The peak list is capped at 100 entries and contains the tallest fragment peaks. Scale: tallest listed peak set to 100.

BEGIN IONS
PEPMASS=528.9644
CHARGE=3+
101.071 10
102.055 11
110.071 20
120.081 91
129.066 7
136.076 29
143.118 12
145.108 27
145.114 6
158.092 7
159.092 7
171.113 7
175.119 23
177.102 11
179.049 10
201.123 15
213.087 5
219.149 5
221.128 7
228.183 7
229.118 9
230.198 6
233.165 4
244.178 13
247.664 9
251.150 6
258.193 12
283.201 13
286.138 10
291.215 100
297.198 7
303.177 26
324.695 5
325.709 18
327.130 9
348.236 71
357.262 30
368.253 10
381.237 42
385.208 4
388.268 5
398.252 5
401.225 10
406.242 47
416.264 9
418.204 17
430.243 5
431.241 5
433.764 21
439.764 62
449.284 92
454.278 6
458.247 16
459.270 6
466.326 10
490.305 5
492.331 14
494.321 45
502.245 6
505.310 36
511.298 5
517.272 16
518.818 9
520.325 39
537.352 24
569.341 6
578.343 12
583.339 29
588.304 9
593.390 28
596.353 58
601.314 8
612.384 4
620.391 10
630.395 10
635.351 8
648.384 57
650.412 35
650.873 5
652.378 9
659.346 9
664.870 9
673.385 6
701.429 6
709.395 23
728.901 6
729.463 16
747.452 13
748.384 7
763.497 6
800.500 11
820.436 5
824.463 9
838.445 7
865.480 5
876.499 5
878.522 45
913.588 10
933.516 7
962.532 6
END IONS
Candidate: (+144.10)-VLYQVEGFVDK(+144.10)
P(correct): 99%
Also possible: -
Modifications: an iTRAQ 4-plex tag on the N-terminus and an iTRAQ 4-plex tag on K11
Error: -5.6 ppm
Bond coverage: 10 of 10
Protein match: Unconventional myosin-Ib (Myo1b, P46735)
Position in protein: 519-529
Organism: Mus musculus
Order not shown by the fragments: none
Peak labels: 291.215 y1; 406.242 y2; 505.310 y3; 652.378 y4; 709.395 y5; 838.445 y6; 244.178 b1; 357.262 b2; 520.325 b3; 648.384 b4; 747.452 b5; 876.499 b6; 933.516 b7; 635.351 y4-NH3; 820.436 y6-H2O; 492.331 a3; 620.391 a4; 286.138 internal VEG; 101.071 Q immonium; 102.055 E immonium; 120.081 F immonium; 136.076 Y immonium; 145.108 tag ion

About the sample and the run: This sample is of Mus musculus origin. Sample details: material: sperm; itraq mix: Cmtm4 knockout and wild type. The digest was prepared with trypsin. Instrument = Q Exactive.